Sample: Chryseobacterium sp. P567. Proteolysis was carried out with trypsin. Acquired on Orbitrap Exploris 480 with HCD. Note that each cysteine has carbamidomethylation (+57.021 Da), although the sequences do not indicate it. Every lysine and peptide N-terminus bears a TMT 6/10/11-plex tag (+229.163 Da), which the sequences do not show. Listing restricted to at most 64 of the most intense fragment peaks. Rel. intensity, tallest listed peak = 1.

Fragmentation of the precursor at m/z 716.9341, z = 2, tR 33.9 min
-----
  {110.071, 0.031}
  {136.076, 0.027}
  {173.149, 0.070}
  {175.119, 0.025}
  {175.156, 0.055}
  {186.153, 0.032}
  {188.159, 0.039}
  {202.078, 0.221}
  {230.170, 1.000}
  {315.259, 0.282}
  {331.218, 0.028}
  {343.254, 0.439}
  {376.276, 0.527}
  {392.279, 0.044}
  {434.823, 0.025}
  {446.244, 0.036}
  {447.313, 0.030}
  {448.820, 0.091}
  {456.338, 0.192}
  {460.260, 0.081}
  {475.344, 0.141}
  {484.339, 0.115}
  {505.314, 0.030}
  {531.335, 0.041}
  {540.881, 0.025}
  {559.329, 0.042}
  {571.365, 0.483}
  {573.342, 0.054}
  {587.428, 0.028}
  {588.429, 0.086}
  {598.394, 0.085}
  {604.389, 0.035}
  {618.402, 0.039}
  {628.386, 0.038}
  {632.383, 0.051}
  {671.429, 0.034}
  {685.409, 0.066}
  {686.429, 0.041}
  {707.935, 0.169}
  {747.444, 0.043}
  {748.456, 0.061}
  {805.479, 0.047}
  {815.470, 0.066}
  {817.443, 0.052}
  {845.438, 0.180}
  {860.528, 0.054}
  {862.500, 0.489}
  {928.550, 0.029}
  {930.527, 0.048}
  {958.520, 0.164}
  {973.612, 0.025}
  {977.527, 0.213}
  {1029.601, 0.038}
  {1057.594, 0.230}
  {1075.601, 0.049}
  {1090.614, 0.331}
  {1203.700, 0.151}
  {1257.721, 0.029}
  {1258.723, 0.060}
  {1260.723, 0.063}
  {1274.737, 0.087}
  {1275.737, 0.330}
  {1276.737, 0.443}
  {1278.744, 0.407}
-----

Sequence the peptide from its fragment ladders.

A neutral mass of 1431.854 Da follows from the precursor at m/z 716.9341 with charge 2+.

From a start of water plus a proton (19.018), the y ions read from the C-terminal end:
y1 376.276: +357.258 = K(+229.16)
y2 475.344: +99.068 = V
y3 588.429: +113.085 = L/I
y4 748.456: +160.027 = C(+57.02)
y5 805.479: +57.023 = G
y6 862.500: +57.021 = G
y7 977.527: +115.027 = D
y8 1090.614: +113.087 = L/I
The last y ion falls 342.25 short of MH+, which corresponds to L/I with the terminal +229.16

b ions: N-terminus first, starting mass one proton (1.007):
b1 343.254: +342.247 = L/I with the terminal +229.16
b2 456.338: +113.084 = L/I
b3 571.365: +115.027 = D
b4 628.386: +57.021 = G
b5 685.409: +57.023 = G
b6 845.438: +160.029 = C(+57.02)
b7 958.520: +113.082 = L/I
b8 1057.594: +99.074 = V
Beyond the last b ion, up to the whole peptide (MH+, less water): 357.26 = K(+229.16)

Spectrum assigned to ILDGGCLVK (calc. 1431.853 Da). The steps do not tell L from I, so the letters chosen there are not shown by the ladders.

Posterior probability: 0.99
Fragment matches: 230.170 [whole tag], 376.276 [y1], 862.500 [y6], 571.365 [b3], 343.254 [b1], 1090.614 [y8], 315.259 [a1], 1057.594 [b8], 977.527 [y7], 456.338 [b2], 845.438 [b6], 707.935 [precursor-H2O^2], 958.520 [b7], 475.344 [y2], 588.429 [y3], 685.409 [b5], 748.456 [y4], 817.443 [a6], 930.527 [a7], 805.479 [y5], 628.386 [b4], 1029.601 [a8]